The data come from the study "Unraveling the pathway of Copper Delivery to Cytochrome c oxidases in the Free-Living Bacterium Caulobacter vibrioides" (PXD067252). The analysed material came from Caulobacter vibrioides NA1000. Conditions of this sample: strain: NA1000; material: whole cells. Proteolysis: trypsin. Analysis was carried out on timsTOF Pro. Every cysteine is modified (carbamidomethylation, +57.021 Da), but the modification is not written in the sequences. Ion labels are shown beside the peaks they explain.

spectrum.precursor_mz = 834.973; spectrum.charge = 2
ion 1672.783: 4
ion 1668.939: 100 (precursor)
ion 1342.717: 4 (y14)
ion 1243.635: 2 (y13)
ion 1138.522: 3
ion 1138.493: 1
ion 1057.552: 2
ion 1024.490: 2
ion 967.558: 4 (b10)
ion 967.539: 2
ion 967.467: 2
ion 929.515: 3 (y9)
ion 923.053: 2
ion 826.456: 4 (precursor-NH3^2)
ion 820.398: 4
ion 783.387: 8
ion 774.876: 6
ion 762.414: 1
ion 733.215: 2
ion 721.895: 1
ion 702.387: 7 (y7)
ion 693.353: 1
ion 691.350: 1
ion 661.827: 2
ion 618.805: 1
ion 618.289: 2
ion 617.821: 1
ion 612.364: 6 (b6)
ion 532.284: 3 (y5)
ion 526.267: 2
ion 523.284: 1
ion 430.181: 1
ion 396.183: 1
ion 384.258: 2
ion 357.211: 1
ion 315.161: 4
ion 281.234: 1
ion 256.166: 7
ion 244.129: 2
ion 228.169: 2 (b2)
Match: VKVVGEGANLGLTQAGR - high
Chemical formula: C71H125N23O23
Theoretical neutral mass: 1667.9319 Da
Matched intensity: 65%
Bond coverage: 7 of 16
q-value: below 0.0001
From protein: NAD-specific glutamate dehydrogenase GdhZ (gdhZ, A0A0H3C571)
Observed mass: 1667.931 Da
Order taken from the database: V1-K2, G5-E6, G7-A8, N9-L10, G11-L12, T13-R17